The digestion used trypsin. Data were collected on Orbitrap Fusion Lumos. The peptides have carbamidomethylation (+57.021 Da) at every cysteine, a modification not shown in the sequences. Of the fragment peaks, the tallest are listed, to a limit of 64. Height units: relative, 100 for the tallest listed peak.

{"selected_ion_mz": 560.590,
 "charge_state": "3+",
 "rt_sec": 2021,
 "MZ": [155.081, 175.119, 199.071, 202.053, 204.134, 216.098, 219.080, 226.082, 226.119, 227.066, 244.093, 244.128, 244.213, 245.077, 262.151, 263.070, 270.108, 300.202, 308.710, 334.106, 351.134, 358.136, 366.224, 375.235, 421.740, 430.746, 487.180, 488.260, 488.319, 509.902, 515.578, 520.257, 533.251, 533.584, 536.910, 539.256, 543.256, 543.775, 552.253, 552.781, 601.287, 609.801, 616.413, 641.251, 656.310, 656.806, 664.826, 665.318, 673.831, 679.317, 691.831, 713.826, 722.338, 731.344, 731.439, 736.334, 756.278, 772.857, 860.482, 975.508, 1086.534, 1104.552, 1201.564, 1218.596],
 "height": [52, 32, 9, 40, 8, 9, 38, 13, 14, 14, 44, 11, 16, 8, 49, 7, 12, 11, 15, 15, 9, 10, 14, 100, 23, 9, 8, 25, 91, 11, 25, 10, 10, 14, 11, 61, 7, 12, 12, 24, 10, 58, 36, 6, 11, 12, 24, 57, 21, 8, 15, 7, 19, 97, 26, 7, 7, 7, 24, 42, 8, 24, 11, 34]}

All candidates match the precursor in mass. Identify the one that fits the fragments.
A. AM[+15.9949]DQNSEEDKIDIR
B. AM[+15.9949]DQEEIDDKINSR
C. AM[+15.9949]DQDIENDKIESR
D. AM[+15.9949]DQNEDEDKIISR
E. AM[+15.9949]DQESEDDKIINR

Best fit: D

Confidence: very strong, 99%
Peak labels: y1 at 175.119, y2 at 262.151, y3 at 375.235, y4 at 488.319, y5 at 616.413, y5^2+ at 308.710, y6 at 731.439, y6^2+ at 366.224, y7 at 860.482, y7^2+ at 430.746, y8 at 975.508, y8^2+ at 488.260, y9 at 1104.552, y9^2+ at 552.781, y10 at 1218.596, y10^2+ at 609.801, y11^2+ at 673.831, y12^2+ at 731.344, y13^3+ at 536.910, b2 at 219.080, b3 at 334.106, y7-H2O^2+ at 421.740, y9-H2O at 1086.534, y9-H2O^2+ at 543.775, y10-NH3 at 1201.564, y10-NH3^2+ at 601.287, y11-H2O^2+ at 664.826, y11-NH3^2+ at 665.318, y12-H2O^2+ at 722.338, b2-CH4SO at 155.081, b3-CH4SO at 270.108, b6-CH4SO at 641.251, b7-CH4SO at 756.278, parent-CH4SO^3+ at 539.256, int DQ-CO at 216.098, int ED-H2O at 227.066, int DQ at 244.093, int DK at 244.128, int ED at 245.077, int M[+15.9949]D at 263.070, int DQN at 358.136, int DQNE at 487.180